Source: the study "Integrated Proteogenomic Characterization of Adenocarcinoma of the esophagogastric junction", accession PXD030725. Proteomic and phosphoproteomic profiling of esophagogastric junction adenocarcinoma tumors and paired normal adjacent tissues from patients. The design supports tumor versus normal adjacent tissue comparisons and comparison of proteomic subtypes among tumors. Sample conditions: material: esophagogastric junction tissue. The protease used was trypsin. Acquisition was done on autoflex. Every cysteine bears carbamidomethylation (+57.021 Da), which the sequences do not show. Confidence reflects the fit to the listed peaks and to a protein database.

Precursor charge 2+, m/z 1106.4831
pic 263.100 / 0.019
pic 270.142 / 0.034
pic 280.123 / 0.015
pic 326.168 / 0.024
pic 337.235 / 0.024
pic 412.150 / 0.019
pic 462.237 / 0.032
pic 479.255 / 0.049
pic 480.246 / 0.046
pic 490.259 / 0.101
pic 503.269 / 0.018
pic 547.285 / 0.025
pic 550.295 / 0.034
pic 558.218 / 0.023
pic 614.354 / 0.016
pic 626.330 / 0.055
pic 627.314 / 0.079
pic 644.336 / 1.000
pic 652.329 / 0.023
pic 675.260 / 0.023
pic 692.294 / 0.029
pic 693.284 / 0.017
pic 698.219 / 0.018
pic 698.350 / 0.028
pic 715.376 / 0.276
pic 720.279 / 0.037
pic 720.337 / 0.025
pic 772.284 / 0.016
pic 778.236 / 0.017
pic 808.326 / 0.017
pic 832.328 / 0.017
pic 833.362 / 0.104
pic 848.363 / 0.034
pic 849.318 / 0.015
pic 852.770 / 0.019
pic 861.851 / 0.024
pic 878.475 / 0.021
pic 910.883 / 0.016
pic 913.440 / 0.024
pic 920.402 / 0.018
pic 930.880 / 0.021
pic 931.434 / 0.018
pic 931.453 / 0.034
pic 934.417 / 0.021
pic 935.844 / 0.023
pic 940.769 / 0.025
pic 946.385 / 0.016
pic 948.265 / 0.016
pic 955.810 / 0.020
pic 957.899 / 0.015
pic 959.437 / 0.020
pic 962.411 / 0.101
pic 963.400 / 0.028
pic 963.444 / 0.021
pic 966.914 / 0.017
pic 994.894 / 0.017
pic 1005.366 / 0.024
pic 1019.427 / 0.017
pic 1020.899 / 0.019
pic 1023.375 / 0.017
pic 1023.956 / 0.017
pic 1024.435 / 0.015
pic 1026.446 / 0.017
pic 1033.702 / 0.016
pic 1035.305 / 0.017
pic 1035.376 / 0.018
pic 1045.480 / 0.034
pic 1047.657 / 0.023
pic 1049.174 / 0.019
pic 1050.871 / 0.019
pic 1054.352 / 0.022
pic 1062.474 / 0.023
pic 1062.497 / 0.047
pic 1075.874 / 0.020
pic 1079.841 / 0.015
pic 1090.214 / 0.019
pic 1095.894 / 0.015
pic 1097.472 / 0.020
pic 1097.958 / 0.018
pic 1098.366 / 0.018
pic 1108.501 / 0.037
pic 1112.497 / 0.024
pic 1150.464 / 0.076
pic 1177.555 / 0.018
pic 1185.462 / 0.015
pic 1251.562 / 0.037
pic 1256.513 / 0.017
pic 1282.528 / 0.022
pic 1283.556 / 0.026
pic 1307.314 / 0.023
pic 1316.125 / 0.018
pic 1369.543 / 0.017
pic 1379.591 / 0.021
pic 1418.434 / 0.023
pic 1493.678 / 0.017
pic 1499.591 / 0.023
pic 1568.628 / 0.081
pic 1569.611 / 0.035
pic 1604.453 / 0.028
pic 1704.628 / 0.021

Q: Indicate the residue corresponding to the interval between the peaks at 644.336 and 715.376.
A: The match is alanine (A): gap 71.040, residue mass 71.037.

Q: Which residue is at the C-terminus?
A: F (phenylalanine).

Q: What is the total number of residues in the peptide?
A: 20 amino acid residues.

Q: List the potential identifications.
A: NPTDEYLEGMMSEAPGPINF
Confidence: very strong, 99%

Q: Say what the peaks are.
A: 263.10 [y(2)-NH3], 490.26 [y(4)], 547.29 [y(5)], 627.31 [y(6)-NH3], 644.34 [y(6)], 698.35 [y(7)-NH3], 715.38 [y(7)], 720.28 [b(6)], 833.36 [b(7)], 913.44 [y(9)-H2O], 931.45 [y(9)], 934.42 [a(8)], 962.41 [b(8)], 1019.43 [b(9)], 1045.48 [y(10)-NH3], 1062.50 [y(10)], 1097.47 [p-H2O++], 1097.96 [p-NH3++], 1150.46 [b(10)], 1379.59 [y(13)], 1568.63 [b(14)]